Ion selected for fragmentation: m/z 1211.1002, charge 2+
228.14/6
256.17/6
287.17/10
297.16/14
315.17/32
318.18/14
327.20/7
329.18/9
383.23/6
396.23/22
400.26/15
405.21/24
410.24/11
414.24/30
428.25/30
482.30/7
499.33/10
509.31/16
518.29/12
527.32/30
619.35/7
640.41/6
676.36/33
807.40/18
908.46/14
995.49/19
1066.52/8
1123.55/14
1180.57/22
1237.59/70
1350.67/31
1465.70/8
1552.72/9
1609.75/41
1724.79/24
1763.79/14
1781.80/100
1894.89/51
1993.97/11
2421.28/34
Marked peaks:
318.18	y_4
405.21	y_5 +S
518.29	y_6 +L
619.35	y_7 +T
676.36	y_8 +G
807.40	y_9 +M
908.46	y_10 +T
995.49	y_11 +S
1066.52	y_12 +A
1123.55	y_13 +G
1180.57	y_14 +G
1237.59	y_15 +G
1350.67	y_16 +I
1465.70	y_17 +D
1552.72	y_18 +S
1609.75	y_19 +G
1724.79	y_20 +D
1781.80	y_21 +G
1894.89	y_22 +I
1993.97	y_23 +V
329.18	b_4
428.25	b_5 +V
527.32	b_6 +V
640.41	b_7 +I
1763.79	y_21-H2O
410.24	b_5-H2O
509.31	b_6-H2O
400.26	a_5
499.33	a_6
228.14	int AGV
256.17	int GVV
315.17	int SAGV
327.20	int AGVV
Likeliest peptide: ISAGVVIGDGSDIGGGASTMGTLSGGGK
Conf.: 99%
Other candidates: nothing close
Modified residues: none
Molecular formula: C99H169N29O39S
Intensity explained: 85%
Bond coverage: 21 of 27
Protein's organism: Streptomyces rimosus
Observed mass: 2420.186 Da

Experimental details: The sample is from Streptomyces rimosus subsp. rimosus. The sample: material: cells. The protease used was trypsin. For these measurements the instrument was Q Exactive HF. Peaks come from MaxQuant's processed lists, in which most multiply charged fragments are given as 1+.